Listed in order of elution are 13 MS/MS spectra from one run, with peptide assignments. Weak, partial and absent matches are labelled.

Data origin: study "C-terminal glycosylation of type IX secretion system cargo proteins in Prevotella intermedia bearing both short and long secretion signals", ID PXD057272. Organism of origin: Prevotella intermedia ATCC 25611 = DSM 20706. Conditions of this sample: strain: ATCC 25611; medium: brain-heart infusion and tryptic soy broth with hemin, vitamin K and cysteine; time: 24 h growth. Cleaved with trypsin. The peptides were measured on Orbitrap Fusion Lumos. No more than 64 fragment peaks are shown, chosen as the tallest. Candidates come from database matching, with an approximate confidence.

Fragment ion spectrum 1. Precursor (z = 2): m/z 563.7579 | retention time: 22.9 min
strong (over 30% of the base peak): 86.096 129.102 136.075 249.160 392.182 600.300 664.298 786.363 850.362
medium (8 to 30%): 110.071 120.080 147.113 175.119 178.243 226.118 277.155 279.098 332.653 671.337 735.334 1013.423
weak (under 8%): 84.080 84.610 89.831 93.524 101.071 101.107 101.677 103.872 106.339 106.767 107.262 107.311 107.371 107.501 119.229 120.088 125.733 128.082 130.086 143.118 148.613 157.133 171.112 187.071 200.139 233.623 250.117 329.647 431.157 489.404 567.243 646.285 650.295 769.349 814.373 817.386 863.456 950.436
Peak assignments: y1 = 147.11, y5 = 567.24, y6 = 664.30, y6++ = 332.65, y7 = 735.33, y8 = 850.36, y9 = 1013.42, b2 = 277.16, b3 = 392.18, y1-H2O = 129.10, y1-NH3 = 130.09, y6-CH4SO = 600.30, y6-H2O = 646.29, y7-CH4SO = 671.34, y8-CH4SO = 786.36, a2 = 249.16, internal DA = 187.07, internal APG = 226.12, internal YD = 279.10, internal PGM(+15.99)E = 431.16, imm. K-NH3 = 84.08, imm. L/I = 86.10, imm. K = 101.11, imm. Y = 136.08
Rank 1: LYDAPGM(+15.99)ESK
ID confidence: 0.98
Intensity explained: 78%; Cleavages seen: 6 of 9; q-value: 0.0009

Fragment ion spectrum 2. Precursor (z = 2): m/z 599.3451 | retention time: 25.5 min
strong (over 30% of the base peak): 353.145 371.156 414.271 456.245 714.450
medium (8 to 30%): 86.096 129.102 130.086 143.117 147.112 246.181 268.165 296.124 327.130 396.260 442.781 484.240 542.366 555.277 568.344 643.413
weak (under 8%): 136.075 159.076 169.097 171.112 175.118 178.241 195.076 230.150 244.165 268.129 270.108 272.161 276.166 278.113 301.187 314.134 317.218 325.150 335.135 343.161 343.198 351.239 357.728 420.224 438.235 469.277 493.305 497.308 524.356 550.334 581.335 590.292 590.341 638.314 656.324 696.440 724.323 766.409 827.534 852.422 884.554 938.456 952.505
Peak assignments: y1 = 147.11, y2 = 246.18, y3 = 317.22, y4 = 414.27, y5 = 542.37, y6 = 643.41, y7 = 714.45, y7++ = 357.73, y8 = 827.53, y9 = 884.55, y9++ = 442.78, y10++ = 493.31, b3 = 314.13, b4 = 371.16, b5 = 484.24, b6 = 555.28, b7 = 656.32, b10 = 952.51, y1-H2O = 129.10, y1-NH3 = 130.09, y4-H2O = 396.26, y7-H2O = 696.44, b2-H2O = 195.08, b3-H2O = 296.12, b4-H2O = 353.15, b7-H2O = 638.31, b8-H2O = 766.41, a4 = 343.16, a5 = 456.25, parent-H2O++ = 590.34, internal GI-CO = 143.12, internal TG = 159.08, internal PA = 169.10, internal GI = 171.11, internal TK = 230.15, internal PAV = 268.17, internal TGI = 272.16, internal ATK = 301.19, internal TGIA = 343.20, imm. L/I = 86.10
Rank 1: (-18.01)-ETTGIATKPAVK
ID confidence: 0.75

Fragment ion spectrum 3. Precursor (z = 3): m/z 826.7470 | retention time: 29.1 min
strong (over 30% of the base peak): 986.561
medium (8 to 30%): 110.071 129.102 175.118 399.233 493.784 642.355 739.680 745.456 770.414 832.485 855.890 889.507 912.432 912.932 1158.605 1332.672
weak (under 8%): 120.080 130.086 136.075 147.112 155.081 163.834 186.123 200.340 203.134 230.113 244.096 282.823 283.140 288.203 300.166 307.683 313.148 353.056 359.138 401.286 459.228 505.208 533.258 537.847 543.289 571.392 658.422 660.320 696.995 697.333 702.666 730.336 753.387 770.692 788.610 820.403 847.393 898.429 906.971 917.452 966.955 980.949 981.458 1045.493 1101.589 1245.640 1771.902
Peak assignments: y1 = 175.12, y2 = 288.20, y3 = 401.29, y5 = 571.39, y6 = 658.42, y7 = 745.46, y8 = 832.49, y9 = 889.51, y10 = 986.56, y10++ = 493.78, y11 = 1101.59, y12 = 1158.61, y13 = 1245.64, y14 = 1332.67, b2 = 300.17, b3 = 399.23, b5 = 543.29, b6 = 642.36, b7 = 770.41, b8 = 917.45, b8++ = 459.23, b2-NH3 = 283.14, b7-NH3 = 753.39, internal PG = 155.08, internal TQ = 230.11, internal QM(+15.99)TQ = 505.21
Rank 1: NK(+57.02)VSGVQM(+15.99)TQSSGDPGSSSGILIR
ID confidence: 0.45
Could also be: (+57.02)-NKVSGVQM(+15.99)TQSSGDPGSSSGILIR [0.30]

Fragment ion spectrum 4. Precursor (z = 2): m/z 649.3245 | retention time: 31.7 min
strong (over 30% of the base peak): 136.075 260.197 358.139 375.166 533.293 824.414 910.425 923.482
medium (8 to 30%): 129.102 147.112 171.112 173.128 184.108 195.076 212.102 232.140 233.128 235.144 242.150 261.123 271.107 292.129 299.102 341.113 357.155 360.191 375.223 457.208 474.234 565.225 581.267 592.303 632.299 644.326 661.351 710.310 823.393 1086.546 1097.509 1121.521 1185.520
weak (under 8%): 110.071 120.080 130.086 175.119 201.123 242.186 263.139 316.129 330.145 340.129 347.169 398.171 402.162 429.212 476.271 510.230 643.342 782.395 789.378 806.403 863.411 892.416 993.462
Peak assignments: -
Rank 1: unknown

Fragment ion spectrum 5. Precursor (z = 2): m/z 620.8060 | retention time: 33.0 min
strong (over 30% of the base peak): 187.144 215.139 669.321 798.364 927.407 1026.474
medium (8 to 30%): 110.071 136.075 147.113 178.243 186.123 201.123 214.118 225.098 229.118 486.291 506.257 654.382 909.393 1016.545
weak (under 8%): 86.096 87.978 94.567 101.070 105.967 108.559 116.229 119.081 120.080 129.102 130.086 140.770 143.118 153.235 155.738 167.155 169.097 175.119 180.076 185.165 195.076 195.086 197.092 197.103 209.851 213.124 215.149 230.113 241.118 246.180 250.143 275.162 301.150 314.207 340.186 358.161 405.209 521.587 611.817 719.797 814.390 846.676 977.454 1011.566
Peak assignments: y1 = 175.12, y3 = 405.21, y4 = 506.26, y5 = 669.32, y6 = 798.36, y7 = 927.41, y8 = 1026.47, b2 = 215.14, b3 = 314.21, y2-NH3 = 301.15, y7-H2O = 909.39, a2 = 187.14, internal VE-CO = 201.12, internal VE = 229.12, internal VEE = 358.16, imm. L/I = 86.10, imm. Y = 136.08
Rank 1: TLVEEYTSE(+14.02)R
ID confidence: 0.90
Intensity explained: 64%; Cleavages seen: 7 of 9; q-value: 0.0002

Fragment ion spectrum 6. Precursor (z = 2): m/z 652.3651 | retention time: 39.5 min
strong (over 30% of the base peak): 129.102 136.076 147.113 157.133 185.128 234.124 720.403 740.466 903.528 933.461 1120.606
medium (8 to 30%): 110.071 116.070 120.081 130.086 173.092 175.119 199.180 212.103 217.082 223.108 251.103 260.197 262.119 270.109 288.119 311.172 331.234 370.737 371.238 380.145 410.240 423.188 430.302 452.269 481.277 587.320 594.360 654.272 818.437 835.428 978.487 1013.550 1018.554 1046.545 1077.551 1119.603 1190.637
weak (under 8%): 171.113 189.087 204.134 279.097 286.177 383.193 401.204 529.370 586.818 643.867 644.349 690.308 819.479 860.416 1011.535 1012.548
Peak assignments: -
Rank 1: unassigned

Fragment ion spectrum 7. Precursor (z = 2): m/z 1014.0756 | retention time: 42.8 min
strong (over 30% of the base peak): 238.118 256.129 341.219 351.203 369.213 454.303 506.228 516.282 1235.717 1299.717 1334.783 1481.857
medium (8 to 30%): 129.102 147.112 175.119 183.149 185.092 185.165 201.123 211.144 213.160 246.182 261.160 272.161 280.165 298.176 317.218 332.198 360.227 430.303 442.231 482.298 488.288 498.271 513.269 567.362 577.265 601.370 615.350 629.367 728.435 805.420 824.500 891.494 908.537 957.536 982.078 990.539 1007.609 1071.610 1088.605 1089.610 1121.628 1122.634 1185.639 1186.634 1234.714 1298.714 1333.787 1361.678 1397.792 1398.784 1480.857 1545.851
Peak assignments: y1 = 147.11, y2 = 246.18, y3 = 317.22, y4 = 430.30, y5 = 567.36, y7 = 824.50, y10 = 1185.64, y11 = 1298.71, y12 = 1397.79, b2 = 211.14, b3 = 298.18, b4 = 369.21, b5 = 482.30, b6 = 629.37, b7 = 728.44, y1-H2O = 129.10, y10-CH4SO = 1121.63, y11-CH4SO = 1234.71, y12-CH4SO = 1333.79, y13-CH4SO = 1480.86, b3-H2O = 280.17, b4-H2O = 351.20, a2 = 183.15, a4 = 341.22, a5 = 454.30, a6 = 601.37, internal PSA-H2O = 238.12, internal PSA = 256.13, internal SAL = 272.16, internal ALF = 332.20, internal LFV = 360.23, internal PSALF = 516.28, internal PSALFV = 615.35, y10-CH4SO 13C = 1122.63, y10 13C = 1186.63, y11-CH4SO 13C = 1235.72, y11 13C = 1299.72, y12-CH4SO 13C = 1334.78, y12 13C = 1398.78, y13-CH4SO 13C = 1481.86
Rank 1: LPSALFVIDVM(+15.99)KEHIAVK isolated at M+1
ID confidence: 0.99
Intensity explained: 74%; Cleavages seen: 13 of 17; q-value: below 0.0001; Taxon: Prevotella intermedia

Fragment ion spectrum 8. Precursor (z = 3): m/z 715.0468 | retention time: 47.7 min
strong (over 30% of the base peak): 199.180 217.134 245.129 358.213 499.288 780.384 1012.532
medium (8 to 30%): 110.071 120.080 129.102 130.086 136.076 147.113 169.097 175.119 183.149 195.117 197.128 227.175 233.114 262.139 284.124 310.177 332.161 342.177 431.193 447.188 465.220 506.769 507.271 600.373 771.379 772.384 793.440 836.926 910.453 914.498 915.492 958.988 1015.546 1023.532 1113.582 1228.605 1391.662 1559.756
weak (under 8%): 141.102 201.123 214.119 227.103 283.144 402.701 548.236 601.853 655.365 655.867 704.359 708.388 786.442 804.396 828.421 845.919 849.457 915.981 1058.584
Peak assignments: y1 = 147.11, y2 = 262.14, y5 = 600.37, y7 = 786.44, y9 = 1012.53, y9++ = 506.77, y10 = 1113.58, y11 = 1228.61, y14 = 1559.76, y14++ = 780.38, y15++ = 836.93, y16++ = 910.45, y17++ = 958.99, b2 = 227.18, y1-H2O = 129.10, y1-NH3 = 130.09, y14-H2O++ = 771.38, y15-NH3++ = 828.42, a2 = 199.18, internal PEG = 284.12, internal P(+15.99)AF = 332.16, internal LPF = 358.21, internal P(+15.99)AFD = 447.19, internal P(+15.99)AFDT = 548.24, imm. F = 120.08
Rank 1: LLPFIP(+15.99)AFDTPEGEPLKDK
ID confidence: 0.65

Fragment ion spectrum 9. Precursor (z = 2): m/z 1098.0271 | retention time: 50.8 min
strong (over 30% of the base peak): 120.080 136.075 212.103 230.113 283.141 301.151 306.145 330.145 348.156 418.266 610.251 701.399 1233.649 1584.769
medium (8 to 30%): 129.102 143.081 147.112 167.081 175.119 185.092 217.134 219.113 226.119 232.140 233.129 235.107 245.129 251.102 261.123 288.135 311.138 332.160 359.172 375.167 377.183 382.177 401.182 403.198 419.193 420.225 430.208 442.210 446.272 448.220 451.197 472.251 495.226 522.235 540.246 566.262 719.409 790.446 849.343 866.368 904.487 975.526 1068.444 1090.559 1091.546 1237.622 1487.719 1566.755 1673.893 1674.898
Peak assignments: y1 = 147.11, y4 = 418.27, y6 = 719.41, y7 = 790.45, y8 = 904.49, y9 = 975.53, y10 = 1090.56, y11 = 1237.62, y13 = 1487.72, y14 = 1584.77, b2 = 143.08, b3 = 230.11, b4 = 301.15, b5 = 448.22, y1-H2O = 129.10, y6-H2O = 701.40, y14-H2O = 1566.76, b3-H2O = 212.10, b4-H2O = 283.14, b5-H2O = 430.21, a5 = 420.23, internal PS-H2O = 167.08, internal PS = 185.09, internal AF = 219.11, internal YP-CO = 233.13, internal SY = 251.10, internal YP = 261.12, internal SAF-H2O = 288.14, internal SAF = 306.15, internal FY = 311.14, internal YPS-H2O = 330.15, internal YPS = 348.16, internal ASAF = 377.18, internal AFY = 382.18, internal FYPS = 495.23, internal PSYFD = 610.25, imm. F = 120.08, imm. Y = 136.08
Rank 1: AASAFYPSYFDANAW(+15.99)VSAIK
ID confidence: 0.75

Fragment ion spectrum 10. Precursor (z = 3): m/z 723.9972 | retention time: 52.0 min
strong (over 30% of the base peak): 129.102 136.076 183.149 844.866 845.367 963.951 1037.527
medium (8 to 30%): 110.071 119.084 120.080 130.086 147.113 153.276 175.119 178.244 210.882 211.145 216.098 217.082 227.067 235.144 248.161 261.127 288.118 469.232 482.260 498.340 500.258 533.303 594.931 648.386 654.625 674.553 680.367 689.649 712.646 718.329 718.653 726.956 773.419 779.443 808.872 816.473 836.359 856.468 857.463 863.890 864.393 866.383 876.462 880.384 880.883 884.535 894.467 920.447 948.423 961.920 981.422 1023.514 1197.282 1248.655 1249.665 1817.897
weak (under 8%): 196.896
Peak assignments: y1 = 147.11, y2 = 248.16, y4 = 482.26, y17++ = 863.89, y19++ = 963.95, y1-H2O = 129.10, y1-NH3 = 130.09, b2-NH3 = 227.07, b9-H2O = 894.47, a2 = 216.10, imm. F = 120.08, imm. Y = 136.08, y17++ 13C = 864.39
Rank 1: NESLGALINYAGGFAGDAYTK plus a calcium ion in place of two protons (+37.947 Da), site not determined
ID confidence: 0.40

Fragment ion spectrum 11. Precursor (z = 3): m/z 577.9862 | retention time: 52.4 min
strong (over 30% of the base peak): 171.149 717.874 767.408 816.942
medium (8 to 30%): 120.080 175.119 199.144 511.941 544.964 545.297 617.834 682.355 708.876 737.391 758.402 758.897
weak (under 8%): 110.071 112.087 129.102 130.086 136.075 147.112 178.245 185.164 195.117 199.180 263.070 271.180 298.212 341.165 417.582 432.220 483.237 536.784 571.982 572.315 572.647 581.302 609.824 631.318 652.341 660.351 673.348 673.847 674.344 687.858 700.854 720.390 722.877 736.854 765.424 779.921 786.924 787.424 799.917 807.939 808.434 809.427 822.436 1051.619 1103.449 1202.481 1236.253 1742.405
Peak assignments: -
Rank 1: unidentified

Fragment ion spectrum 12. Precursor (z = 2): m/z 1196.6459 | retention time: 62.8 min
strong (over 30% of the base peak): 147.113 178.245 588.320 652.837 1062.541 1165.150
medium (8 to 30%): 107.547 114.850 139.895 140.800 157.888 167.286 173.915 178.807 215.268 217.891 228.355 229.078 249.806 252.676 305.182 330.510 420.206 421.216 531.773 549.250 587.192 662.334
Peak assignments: y1 = 147.11, y3 = 305.18, y4 = 420.21, y5 = 549.25, y6 = 662.33, b9 = 1062.54, b10++ = 588.32, b11++ = 652.84
Rank 1: (+26.02)-RLYNM(+15.99)TAGIIESLLLIEDASK
ID confidence: 0.15
Could also be: (+26.02)-RLYNM(+15.99)TAGIIESLLLLEDASK [0.15]

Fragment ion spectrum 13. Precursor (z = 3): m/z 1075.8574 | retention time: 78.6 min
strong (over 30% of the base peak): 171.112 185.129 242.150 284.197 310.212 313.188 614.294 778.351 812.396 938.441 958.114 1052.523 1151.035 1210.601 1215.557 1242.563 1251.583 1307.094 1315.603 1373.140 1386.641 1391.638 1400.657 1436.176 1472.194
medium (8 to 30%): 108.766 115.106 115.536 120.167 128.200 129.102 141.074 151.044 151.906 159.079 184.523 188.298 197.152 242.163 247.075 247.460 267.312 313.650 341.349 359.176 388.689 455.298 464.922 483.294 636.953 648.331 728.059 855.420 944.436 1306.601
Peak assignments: y6 = 648.33, y10 = 1052.52, y12 = 1210.60, y21++ = 1151.04, y22++ = 1215.56, y24++ = 1315.60, y26++ = 1400.66, y27++ = 1436.18, b2 = 171.11, b3 = 284.20, b6 = 483.29, y1-H2O = 129.10, y23-NH3++ = 1242.56, y24-H2O++ = 1306.60, y24-NH3++ = 1307.09, y26-H2O++ = 1391.64, a6 = 455.30, internal GLA = 242.15, internal GLAA = 313.19
Rank 1: IGLAAGLEAEYQVSDIFSLSAGAIYSQQGTK + a calcium ion in place of two protons (+37.947 Da) (site open)
ID confidence: 0.40